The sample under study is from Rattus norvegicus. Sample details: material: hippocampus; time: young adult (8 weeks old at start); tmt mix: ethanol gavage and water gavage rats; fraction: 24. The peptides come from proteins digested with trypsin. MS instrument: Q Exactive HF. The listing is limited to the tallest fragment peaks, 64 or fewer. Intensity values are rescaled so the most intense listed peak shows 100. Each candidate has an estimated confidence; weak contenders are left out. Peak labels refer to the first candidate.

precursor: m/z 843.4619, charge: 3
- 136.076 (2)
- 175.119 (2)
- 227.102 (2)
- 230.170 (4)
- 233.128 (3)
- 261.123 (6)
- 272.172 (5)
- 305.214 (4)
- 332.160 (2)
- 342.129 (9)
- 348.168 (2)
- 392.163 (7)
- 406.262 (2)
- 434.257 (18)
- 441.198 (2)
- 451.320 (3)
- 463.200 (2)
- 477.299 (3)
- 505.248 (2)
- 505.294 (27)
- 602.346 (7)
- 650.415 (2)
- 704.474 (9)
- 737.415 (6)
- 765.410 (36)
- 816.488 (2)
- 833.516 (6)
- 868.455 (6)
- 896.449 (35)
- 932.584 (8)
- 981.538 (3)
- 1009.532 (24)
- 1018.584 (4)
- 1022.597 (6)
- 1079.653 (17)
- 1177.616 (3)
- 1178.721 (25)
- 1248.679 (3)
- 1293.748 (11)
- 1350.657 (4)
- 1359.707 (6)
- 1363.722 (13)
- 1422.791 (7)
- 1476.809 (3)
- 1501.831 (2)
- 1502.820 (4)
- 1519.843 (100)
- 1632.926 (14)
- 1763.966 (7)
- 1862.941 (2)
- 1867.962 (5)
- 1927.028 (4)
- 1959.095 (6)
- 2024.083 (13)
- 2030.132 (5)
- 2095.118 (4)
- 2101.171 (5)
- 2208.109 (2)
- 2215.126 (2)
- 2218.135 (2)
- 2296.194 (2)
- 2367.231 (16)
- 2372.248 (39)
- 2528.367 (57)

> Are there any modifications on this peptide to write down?
The answer is yes: a TMTpro tag on the N-terminus and a TMTpro tag on K14.

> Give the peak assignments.
175.119 is y1, 272.172 is y2, 704.474 is y3, 833.516 is y4, 932.584 is y5, 1079.653 is y6, 1178.721 is y7, 1293.748 is y8, 1422.791 is y9, 1519.843 is y10, 1632.926 is y11, 1763.966 is y12, 1927.028 is y13, 2024.083 is y14, 2095.118 is y15, 434.257 is b1, 505.294 is b2, 602.346 is b3, 765.410 is b4, 896.449 is b5, 1009.532 is b6, 1350.657 is b9, 816.488 is y4-NH3, 1501.831 is y10-H2O, 1502.820 is y10-NH3, 406.262 is a1, 477.299 is a2, 737.415 is a4, 868.455 is a5, 981.538 is a6, 2528.367 is prec, 227.102 is int PE, 233.128 is int PY-CO, 261.123 is int PY, 332.160 is int APY, 342.129 is int PED, 392.163 is int PYM, 441.198 is int PEDV, 463.200 is int APYM, 505.248 is int PYML, 136.076 is Imm-Y, 305.214 is whole tag

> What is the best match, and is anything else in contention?
  (tmtpro)-EAPYMLPEDVFVEK(tmtpro)PR	confident, 99%

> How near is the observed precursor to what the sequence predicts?
We calculate m/z 843.4620, so the error is -0.1 ppm.

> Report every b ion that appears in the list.
b1, b2, b3, b4, b5, b6 and b9.

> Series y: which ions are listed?
y1, y2, y3, y4, y5, y6, y7, y8, y9, y10, y11, y12, y13, y14 and y15.

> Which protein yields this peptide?
EFR3 homolog B (Efr3b, A0A8I5ZM57), residues 626 to 641; the same sequence is also encoded elsewhere (other genes: 1).